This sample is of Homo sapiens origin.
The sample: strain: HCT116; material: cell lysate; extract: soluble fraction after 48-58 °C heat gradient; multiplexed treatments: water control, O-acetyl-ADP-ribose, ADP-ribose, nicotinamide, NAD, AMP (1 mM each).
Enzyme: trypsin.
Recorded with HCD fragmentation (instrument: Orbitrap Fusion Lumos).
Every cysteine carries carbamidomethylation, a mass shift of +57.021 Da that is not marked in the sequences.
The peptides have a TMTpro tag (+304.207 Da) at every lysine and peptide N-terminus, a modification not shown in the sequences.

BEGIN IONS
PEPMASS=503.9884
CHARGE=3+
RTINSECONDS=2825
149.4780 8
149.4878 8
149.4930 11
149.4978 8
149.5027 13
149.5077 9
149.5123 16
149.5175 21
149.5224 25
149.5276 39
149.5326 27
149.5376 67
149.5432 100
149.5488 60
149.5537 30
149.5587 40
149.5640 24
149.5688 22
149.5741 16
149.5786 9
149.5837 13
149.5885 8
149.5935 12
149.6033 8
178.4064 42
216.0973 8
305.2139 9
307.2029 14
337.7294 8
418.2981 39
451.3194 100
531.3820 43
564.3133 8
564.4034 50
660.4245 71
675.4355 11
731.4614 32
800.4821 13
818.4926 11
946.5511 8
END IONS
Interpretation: ILEASQLK, 99%
Bond coverage: 7 of 7
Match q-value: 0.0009
Taxon: Homo sapiens
Measured neutral mass: 1508.943 Da
Order not shown by the fragments: none
Labelled peaks: 451.3194 is y1+; 660.4245 is b3+; 564.4034 is y2+; 531.3820 is b2+; 418.2981 is b1+; 731.4614 is b4+; 800.4821 is b5-H2O+; 818.4926 is b5+; 675.4355 is y3-NH3+; 305.2139 is whole tag; 946.5511 is b6+